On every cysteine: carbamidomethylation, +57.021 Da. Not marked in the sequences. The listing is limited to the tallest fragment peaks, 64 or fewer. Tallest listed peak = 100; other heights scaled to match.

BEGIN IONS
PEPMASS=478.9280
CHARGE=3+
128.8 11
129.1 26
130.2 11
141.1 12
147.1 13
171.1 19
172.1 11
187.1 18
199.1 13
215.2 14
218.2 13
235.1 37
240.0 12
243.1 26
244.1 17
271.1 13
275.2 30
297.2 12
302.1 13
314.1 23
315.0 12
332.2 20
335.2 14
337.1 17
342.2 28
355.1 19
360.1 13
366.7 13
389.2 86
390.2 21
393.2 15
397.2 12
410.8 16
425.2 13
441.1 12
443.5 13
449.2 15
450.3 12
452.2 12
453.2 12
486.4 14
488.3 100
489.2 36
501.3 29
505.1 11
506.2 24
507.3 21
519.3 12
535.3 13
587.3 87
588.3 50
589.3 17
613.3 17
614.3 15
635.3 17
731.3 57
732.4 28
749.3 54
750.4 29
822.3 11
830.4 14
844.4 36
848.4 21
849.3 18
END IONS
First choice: HPTLGENVVVGGGAK (confident)
PTMs: none; Chemical formula: C62H103N19O20; Theoretical neutral mass: 1433.7627 Da; Explained intensity: 50%; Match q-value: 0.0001; Source protein: Serine acetyltransferase (Tery_3017, Q110A2); Position in protein: 117-131; Organism: Trichodesmium erythraeum; Residues whose order the peaks leave open: H1-P2, T3-L4
Peak identities: 147.1 = y1 | 218.2 = y2 | 275.2 = y3 | 332.2 = y4 | 389.2 = y5 | 488.3 = y6 | 587.3 = y7 | 235.1 = b2 | 449.2 = b4 | 506.2 = b5 | 635.3 = b6 | 749.3 = b7 | 848.4 = b8 | 314.1 = y4-H2O | 731.3 = b7-H2O | 830.4 = b8-H2O | 390.2 = y5 M+1 | 489.2 = y6 M+1 | 732.4 = b7-H2O M+1 | 750.4 = b7 M+1

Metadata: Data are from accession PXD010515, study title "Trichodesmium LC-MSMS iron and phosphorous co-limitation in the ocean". Sample species: Trichodesmium erythraeum IMS101. Sample conditions: strain: IMS101. Protease used: trypsin. Instrument for these spectra: Orbitrap Fusion. The fragment scans are low resolution (about ±0.5 m/z).